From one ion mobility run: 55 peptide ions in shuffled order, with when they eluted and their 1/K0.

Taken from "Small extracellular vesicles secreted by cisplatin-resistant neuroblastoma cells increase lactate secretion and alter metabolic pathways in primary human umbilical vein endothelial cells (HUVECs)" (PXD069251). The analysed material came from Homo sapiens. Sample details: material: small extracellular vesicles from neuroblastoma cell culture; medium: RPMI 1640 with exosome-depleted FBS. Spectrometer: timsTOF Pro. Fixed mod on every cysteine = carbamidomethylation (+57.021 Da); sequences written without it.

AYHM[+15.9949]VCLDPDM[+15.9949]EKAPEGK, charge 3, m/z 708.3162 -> 1/K0 0.940, RT 16.5 min
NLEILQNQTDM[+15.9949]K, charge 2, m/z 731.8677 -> 1/K0 0.994, RT 24.9 min
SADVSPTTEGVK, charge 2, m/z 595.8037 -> 1/K0 0.888, RT 12.9 min
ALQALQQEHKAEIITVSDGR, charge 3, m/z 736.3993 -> 1/K0 0.935, RT 24.0 min
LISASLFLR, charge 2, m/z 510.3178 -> 1/K0 0.854, RT 41.2 min
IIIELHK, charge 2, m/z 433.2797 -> 1/K0 0.790, RT 20.2 min
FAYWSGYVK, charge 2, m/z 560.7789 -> 1/K0 0.894, RT 32.9 min
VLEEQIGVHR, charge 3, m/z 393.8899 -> 1/K0 0.716, RT 16.6 min
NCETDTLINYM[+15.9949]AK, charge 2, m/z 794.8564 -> 1/K0 1.022, RT 25.4 min
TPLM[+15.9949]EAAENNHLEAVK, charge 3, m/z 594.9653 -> 1/K0 0.866, RT 21.8 min
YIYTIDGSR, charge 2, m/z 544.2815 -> 1/K0 0.856, RT 23.0 min
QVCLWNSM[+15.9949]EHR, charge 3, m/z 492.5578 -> 1/K0 0.780, RT 18.7 min
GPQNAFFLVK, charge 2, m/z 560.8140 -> 1/K0 0.875, RT 35.6 min
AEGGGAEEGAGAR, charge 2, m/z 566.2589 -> 1/K0 0.850, RT 8.9 min
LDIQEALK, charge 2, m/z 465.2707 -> 1/K0 0.840, RT 28.8 min
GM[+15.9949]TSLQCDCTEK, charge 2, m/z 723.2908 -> 1/K0 0.956, RT 10.6 min
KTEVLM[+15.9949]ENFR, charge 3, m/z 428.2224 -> 1/K0 0.739, RT 16.9 min
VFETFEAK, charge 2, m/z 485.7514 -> 1/K0 0.817, RT 22.8 min
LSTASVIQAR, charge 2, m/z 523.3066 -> 1/K0 0.855, RT 20.3 min
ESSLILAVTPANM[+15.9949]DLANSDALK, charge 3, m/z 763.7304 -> 1/K0 0.925, RT 43.3 min
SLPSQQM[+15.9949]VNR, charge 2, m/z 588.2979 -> 1/K0 0.879, RT 11.2 min
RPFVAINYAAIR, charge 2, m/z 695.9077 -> 1/K0 0.991, RT 30.6 min
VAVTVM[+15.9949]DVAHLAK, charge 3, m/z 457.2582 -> 1/K0 0.790, RT 27.4 min
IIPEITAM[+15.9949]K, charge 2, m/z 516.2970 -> 1/K0 0.835, RT 23.5 min
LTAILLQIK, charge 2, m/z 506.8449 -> 1/K0 0.844, RT 40.5 min
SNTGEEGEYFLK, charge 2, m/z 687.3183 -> 1/K0 0.944, RT 25.2 min
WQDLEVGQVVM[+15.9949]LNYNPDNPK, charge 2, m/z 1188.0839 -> 1/K0 1.244, RT 43.0 min
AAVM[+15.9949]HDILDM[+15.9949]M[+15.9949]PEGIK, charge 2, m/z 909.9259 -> 1/K0 1.096, RT 24.4 min
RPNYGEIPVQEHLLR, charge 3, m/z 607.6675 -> 1/K0 0.890, RT 25.7 min
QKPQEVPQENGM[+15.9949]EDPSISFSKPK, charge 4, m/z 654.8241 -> 1/K0 0.900, RT 20.0 min
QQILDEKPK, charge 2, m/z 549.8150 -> 1/K0 0.887, RT 11.2 min
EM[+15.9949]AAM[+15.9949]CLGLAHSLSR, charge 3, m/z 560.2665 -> 1/K0 0.865, RT 22.6 min
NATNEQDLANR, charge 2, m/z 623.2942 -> 1/K0 0.893, RT 10.5 min
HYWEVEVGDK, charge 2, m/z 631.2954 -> 1/K0 0.908, RT 22.0 min
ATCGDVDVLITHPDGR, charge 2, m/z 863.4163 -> 1/K0 1.123, RT 26.2 min
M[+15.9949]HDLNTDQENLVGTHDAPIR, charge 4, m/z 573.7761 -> 1/K0 0.854, RT 21.5 min
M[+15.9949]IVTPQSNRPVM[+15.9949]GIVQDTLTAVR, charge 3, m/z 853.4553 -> 1/K0 0.980, RT 37.5 min
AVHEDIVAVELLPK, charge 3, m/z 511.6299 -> 1/K0 0.818, RT 36.7 min
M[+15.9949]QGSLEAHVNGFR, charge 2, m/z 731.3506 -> 1/K0 1.016, RT 18.6 min
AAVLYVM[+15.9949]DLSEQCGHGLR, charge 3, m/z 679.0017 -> 1/K0 0.923, RT 31.3 min
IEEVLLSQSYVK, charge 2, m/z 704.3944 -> 1/K0 1.011, RT 33.7 min
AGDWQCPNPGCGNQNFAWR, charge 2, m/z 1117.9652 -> 1/K0 1.186, RT 32.4 min
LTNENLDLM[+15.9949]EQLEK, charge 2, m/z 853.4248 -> 1/K0 1.063, RT 30.6 min
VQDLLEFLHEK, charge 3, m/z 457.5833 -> 1/K0 0.781, RT 40.0 min
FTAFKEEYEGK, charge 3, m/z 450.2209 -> 1/K0 0.763, RT 18.4 min
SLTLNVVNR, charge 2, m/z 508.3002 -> 1/K0 0.844, RT 25.9 min
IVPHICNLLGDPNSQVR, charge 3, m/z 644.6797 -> 1/K0 0.862, RT 33.7 min
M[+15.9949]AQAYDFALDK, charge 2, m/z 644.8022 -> 1/K0 0.930, RT 27.7 min
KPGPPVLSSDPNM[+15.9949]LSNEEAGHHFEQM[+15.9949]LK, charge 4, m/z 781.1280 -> 1/K0 0.969, RT 26.1 min
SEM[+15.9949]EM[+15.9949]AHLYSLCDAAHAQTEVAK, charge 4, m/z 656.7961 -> 1/K0 0.927, RT 24.3 min
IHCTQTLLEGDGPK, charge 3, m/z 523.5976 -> 1/K0 0.768, RT 18.0 min
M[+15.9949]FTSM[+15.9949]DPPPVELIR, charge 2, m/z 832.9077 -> 1/K0 1.034, RT 35.4 min
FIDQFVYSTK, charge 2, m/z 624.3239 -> 1/K0 0.919, RT 33.1 min
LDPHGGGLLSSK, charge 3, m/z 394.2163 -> 1/K0 0.706, RT 17.3 min
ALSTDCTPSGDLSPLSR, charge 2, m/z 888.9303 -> 1/K0 1.079, RT 29.2 min